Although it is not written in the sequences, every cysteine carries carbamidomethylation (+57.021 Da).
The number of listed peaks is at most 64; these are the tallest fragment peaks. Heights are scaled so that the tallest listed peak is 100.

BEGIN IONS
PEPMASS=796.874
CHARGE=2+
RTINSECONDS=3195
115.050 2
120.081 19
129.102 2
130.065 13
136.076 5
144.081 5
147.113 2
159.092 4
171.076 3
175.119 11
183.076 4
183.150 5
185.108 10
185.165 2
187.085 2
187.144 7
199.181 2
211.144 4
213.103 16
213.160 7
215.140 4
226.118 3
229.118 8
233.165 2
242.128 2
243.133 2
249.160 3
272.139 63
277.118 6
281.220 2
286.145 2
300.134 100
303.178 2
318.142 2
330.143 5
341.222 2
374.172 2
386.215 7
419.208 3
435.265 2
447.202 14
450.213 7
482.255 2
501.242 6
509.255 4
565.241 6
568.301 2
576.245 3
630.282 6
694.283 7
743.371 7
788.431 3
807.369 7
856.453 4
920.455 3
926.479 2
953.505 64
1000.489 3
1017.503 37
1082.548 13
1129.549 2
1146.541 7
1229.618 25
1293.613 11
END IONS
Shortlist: {"[Delta:H(2)C(2)]-SWFEPLLEDM[Oxidation]QR": 0.85}
Modified residues: an acetaldehyde adduct on the N-terminus and oxidation on M10; Calculated mass: 1591.7341 Da; Cleavages seen: 10 of 11; Observed mass: 1591.733 Da; Order not shown by the fragments: S1-W2
Fragment ions: 120.08 Imm-F, 159.09 Imm-W, 175.12 y1, 183.15 internal-PL-CO, 211.14 internal-PL, 215.14 internal-LE-CO, 243.13 internal-LE, 272.14 a2, 277.12 internal-FE, 300.13 b2, 303.18 y2, 374.17 internal-FEP, 386.22 y3-CH4SO, 419.21 a3, 447.20 b3, 450.21 y3, 501.24 y4-CH4SO, 509.26 y8++, 565.24 y4, 568.30 internal-PLLED, 576.25 b4, 630.28 y5-CH4SO, 694.28 y5, 743.37 y6-CH4SO, 807.37 y6, 856.45 y7-CH4SO, 920.46 y7, 953.51 y8-CH4SO, 1017.50 y8, 1082.55 y9-CH4SO, 1146.54 y9, 1229.62 y10-CH4SO, 1293.61 y10

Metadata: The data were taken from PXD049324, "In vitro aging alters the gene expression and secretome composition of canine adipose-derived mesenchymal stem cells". The sample originates from Canis lupus familiaris. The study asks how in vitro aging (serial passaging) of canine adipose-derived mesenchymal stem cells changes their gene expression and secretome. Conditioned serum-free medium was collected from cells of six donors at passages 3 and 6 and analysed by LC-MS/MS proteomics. 48 h serum-free DMEM conditioned medium; TCA/deoxycholate precipitation, DTT/IAA, trypsin digestion; EASY-nLC 1200 C18 2 h gradient; Q Exactive Plus DDA top-12. Sample details: strain: adipose-derived mesenchymal stem cells; material: secretome (conditioned culture medium); health: healthy donor; medium: serum-free DMEM low glucose, 48 h; extract: TCA/deoxycholate protein precipitation, trypsin digest. The peptides result from digestion with trypsin. Mass spectrometer used: Q Exactive Plus.